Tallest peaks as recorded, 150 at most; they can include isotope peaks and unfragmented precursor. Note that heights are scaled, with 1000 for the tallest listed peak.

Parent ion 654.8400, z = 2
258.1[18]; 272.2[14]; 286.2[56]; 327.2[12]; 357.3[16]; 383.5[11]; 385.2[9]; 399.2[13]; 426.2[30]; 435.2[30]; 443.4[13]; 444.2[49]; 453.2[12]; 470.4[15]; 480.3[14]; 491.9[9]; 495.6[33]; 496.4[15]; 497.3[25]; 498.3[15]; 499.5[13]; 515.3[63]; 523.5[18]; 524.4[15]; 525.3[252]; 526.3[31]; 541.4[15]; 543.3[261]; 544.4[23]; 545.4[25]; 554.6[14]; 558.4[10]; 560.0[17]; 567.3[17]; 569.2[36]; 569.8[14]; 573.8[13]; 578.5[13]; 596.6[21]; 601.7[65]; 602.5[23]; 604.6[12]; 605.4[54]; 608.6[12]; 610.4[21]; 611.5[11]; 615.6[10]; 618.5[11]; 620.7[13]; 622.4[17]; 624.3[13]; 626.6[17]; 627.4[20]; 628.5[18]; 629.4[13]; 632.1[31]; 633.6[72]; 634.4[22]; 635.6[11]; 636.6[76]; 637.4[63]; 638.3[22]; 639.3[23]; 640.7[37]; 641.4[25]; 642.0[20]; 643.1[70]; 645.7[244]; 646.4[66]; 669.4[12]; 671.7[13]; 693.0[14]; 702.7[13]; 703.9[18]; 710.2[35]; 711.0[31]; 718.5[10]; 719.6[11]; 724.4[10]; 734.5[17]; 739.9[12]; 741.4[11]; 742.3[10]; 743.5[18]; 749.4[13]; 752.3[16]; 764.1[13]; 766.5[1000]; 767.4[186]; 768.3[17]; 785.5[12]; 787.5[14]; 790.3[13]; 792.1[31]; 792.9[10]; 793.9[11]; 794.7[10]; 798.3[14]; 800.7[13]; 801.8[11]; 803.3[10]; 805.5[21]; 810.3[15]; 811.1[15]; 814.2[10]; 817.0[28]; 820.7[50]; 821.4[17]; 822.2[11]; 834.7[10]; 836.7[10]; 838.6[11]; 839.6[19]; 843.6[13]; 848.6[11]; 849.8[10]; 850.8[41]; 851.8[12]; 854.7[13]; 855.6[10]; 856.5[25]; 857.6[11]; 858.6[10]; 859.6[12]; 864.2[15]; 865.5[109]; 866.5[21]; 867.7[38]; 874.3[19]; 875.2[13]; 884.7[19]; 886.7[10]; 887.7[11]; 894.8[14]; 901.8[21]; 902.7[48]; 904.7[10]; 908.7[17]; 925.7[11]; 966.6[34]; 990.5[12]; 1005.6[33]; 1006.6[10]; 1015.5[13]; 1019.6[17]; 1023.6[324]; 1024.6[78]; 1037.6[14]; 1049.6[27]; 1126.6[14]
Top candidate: VWGTVPSFYPR (prob. 99%)
Calculated mass: 1307.6663 Da; Precursor mass error: -0.6 ppm; Intensity explained: 55%; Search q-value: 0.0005
Annotation:
* 766.5 = y6+
* 1023.6 = y9+
* 543.3 = b5+
* 525.3 = b5-H2O+
* 645.7 = precursor-H2O++
* 767.4 = y6+ 13C
* 865.5 = y7+
* 1024.6 = y9+ 13C
* 515.3 = a5+
* 286.2 = b2+
* 605.4 = y10++
* 444.2 = b4+
* 966.6 = y8+
* 1005.6 = y9-H2O+
* 526.3 = b5-H2O+ 13C
* 435.2 = y3+
* 426.2 = b4-H2O+
* 856.5 = b8-H2O+
* 544.4 = b5+ 13C
* 866.5 = y7+ 13C
* 857.6 = b8-H2O+ 13C
* 1006.6 = y9-H2O+ 13C

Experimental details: Sample details: run type: fraction series; organism: Methanosaeta and Candidatus Velamenicoccus archaeovorus (enrichment culture); material: cells; medium: methanogenic medium with limonene as carbon source; fraction: gel slice 10. Digestion enzyme: trypsin. Setup: LTQ Orbitrap Velos, CID. Fragment m/z values are accurate only to about 0.5.